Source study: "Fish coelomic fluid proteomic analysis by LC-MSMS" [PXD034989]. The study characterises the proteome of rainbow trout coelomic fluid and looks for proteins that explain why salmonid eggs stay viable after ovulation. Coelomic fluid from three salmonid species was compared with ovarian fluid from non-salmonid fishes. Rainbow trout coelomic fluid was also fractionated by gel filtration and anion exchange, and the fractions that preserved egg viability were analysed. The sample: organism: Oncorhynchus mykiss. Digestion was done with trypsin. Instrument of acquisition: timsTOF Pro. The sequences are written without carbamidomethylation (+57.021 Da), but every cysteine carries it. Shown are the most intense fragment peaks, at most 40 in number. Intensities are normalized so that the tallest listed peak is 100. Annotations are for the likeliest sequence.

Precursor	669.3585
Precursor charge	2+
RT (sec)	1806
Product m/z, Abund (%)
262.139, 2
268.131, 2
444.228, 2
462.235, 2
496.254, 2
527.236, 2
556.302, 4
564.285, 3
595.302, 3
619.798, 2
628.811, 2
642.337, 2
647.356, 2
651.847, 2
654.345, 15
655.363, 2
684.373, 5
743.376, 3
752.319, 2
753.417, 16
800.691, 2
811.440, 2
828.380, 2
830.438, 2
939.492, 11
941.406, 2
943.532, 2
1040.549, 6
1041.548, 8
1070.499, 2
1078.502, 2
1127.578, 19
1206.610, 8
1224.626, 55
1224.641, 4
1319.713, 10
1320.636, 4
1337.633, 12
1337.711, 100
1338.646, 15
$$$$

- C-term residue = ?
  Lysine, K.

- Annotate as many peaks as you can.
  m/z 654.35: y6
m/z 753.42: y7 +V
m/z 939.49: y8 +W
m/z 1040.55: y9 +T
m/z 1127.58: y10 +S
m/z 564.29: y10²⁺
m/z 1224.63: y11 +P
m/z 684.37: b6
m/z 1206.61: y11-H2O
m/z 1337.71: precursor

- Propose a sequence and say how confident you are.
  1. IPSTWVTAYTAK, 99%

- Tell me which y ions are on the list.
  y6, y7, y8, y9, y10 and y11.

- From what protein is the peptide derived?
  Uncharacterized protein (LOC110530587, A0A8C7VW61, Oncorhynchus mykiss), residues 1059 to 1070; the same sequence is also encoded elsewhere (other genes: 1).

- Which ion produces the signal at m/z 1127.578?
  mz=1127.578; ion=y10; description=the last 10 residues (STWVTAYTAK), charge 1+

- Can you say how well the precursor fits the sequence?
  Theoretical m/z 669.3586; mass error -0.2 ppm.